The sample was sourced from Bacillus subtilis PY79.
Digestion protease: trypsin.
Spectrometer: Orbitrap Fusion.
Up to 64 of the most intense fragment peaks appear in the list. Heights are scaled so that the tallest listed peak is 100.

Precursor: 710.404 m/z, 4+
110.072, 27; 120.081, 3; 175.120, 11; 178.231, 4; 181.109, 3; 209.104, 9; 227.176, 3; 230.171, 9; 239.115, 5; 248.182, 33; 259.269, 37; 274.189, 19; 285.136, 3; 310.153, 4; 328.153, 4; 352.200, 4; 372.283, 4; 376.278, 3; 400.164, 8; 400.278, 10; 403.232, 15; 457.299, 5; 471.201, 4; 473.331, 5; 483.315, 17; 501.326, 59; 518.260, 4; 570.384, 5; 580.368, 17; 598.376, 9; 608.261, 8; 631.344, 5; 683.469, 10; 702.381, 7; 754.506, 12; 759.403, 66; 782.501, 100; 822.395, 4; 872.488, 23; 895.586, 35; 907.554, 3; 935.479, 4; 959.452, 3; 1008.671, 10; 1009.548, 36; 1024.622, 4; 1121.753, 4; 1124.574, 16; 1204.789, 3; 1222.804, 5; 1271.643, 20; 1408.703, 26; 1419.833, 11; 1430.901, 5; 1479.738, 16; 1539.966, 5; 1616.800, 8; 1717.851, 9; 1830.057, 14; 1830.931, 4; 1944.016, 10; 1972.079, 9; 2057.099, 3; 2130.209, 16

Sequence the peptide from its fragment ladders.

The neutral mass calculated from the precursor m/z 710.404 and charge 4+ is 2837.587 Da.

For the y series, read from the C-terminus and start from water plus a proton (19.018):
y1 175.120: +156.102 = R
y2 274.189: +99.069 = V
y3 403.232: +129.043 = E
y4 518.260: +115.028 = D
y5 631.344: +113.084 = L/I
y6 702.381: +71.037 = A
y7 759.403: +57.022 = G
y8 872.488: +113.085 = L/I
y9 1009.548: +137.060 = H
y10 1124.574: +115.026 = D
y11 1271.643: +147.069 = F
y12 1408.703: +137.060 = H
y13 1479.738: +71.035 = A
y14 1616.800: +137.062 = H
y15 1717.851: +101.051 = T
y16 1830.931: +113.080 = L/I
y17 1944.016: +113.085 = L/I
y18 2057.099: +113.083 = L/I
Going from the last y ion to the whole peptide (MH+): 781.50 = an open gap

b series (read from the N-terminus; start 1.007, a proton):
b2 400.278: +399.271 = tentatively A + V, or G + L/I, after taking off the terminal +229.16, order unknown
b3 501.326: +101.048 = T
b4 598.376: +97.050 = P
b6 782.501: +184.125 = tentatively A + L/I, order unknown
b7 895.586: +113.085 = L/I
b8 1008.671: +113.085 = L/I
b9 1121.753: +113.082 = L/I
b10 1222.804: +101.051 = T
b12 1430.901: +208.097 = tentatively A + H, order unknown
b? 1830.057: +399.156 = an open gap

Together the steps give [399.271]TP[184.125]LLLTHAHFDHLGALDEVR, with each open stretch written as its mass. Any L could be I.

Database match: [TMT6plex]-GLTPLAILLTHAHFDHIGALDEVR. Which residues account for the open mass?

Gap 399.271 -> [TMT6plex]-GL (399.268)
Gap 184.125 -> LA (184.121)
Peptide mass: 2837.575 Da (calculated).

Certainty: very high
Matched peaks: 782.501 b6; 759.403 y7; 501.326 b3; 1009.548 y9; 895.586 b7; 110.072 immonium H; 1408.703 y12; 872.488 y8; 1271.643 y11; 274.189 y2; 483.315 b3-H2O; 580.368 b4-H2O; 1479.738 y13; 1124.574 y10; 403.232 y3; 1830.057 b15; 754.506 a6; 175.120 y1; 400.278 b2; 1008.671 b8; 1944.016 y17; 209.104 int HA; 1717.851 y15; 598.376 b4; 230.171 cleaved tag; 1616.800 y14; 400.164 int HFD; 702.381 y6; 570.384 a4; 631.344 y5; 1430.901 b12; 239.115 int TH; 473.331 a3; 1222.804 b10; 372.283 a2; 310.153 int THA; 471.201 int AHFD; 1830.931 y16; 352.200 int LTH; 1121.753 b9; 518.260 y4; 1204.789 b10-H2O; 181.109 int HA-CO; 285.136 int HF; 2057.099 y18; 120.081 immonium F; 227.176 int IL